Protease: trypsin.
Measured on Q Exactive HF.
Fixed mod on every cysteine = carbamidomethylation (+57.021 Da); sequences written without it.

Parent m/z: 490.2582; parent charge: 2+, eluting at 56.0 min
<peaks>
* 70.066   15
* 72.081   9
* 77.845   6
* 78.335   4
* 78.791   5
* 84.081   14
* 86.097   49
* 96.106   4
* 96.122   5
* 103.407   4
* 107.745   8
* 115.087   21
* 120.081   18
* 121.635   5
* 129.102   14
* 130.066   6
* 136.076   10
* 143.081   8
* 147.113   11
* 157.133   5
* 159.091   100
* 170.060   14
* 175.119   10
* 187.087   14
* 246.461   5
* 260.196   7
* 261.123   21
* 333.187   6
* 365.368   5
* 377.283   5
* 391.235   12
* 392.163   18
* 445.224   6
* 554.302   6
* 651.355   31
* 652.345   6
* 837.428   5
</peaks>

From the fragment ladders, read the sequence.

The neutral mass calculated from the precursor m/z 490.2582 and charge 2+ is 978.502 Da.

The y-ion series, read from the C-terminus, with a start of 19.018 (water plus a proton):
y1 147.113: +128.095 = K
y2 260.196: +113.083 = L/I
y3 391.235: +131.039 = M
y4 554.302: +163.067 = Y
y5 651.355: +97.053 = P
y6 837.428: +186.073 = W
Last y ion to MH+: 142.08 = possibly A + A

What the steps support is (142.08 Da)WPYMLK; they leave the rest open. L = Leu or Ile.

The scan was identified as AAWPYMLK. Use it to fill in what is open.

Gap 142.08 -> AA (142.074)
Its calculated mass is 978.500 Da, and the precursor gives 978.502.

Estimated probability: 0.99
Labelled peaks:
* 70.07 = imm(P)
* 84.08 = imm(K-NH3)
* 86.10 = imm(L/I)
* 115.09 = a2
* 129.10 = y1-H2O
* 136.08 = imm(Y)
* 143.08 = b2
* 147.11 = y1
* 159.09 = imm(W)
* 260.20 = y2
* 261.12 = internal PY
* 391.24 = y3
* 392.16 = internal PYM
* 554.30 = y4
* 651.36 = y5
* 837.43 = y6